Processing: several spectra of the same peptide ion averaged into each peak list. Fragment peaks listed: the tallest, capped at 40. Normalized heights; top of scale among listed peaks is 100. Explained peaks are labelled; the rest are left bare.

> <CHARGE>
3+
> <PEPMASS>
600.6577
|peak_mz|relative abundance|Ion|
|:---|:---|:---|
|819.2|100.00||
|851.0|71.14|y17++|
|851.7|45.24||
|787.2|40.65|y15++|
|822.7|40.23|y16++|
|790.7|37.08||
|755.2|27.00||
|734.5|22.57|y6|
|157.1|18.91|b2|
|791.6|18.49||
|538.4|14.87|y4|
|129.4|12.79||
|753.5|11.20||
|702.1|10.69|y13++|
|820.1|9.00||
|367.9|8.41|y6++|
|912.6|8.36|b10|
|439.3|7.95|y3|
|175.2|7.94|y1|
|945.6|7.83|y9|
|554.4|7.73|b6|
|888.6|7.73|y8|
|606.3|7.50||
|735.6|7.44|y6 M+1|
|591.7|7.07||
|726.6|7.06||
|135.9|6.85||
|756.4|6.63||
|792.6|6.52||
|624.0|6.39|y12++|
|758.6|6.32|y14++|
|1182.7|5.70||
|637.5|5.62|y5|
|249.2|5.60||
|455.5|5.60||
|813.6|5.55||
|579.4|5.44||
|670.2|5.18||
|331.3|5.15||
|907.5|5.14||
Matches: {"VGAGIRPGM(ox)GPGPVVTYR": 0.99}
Formula: C79H130N24O22S
Matched intensity: 47%
Order taken from the database: P7-M9, P11-G12, T16-Y17

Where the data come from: Species sampled: Zea mays. Fragmentation by HCD. MS2 resolution: low (0.5 m/z tolerance).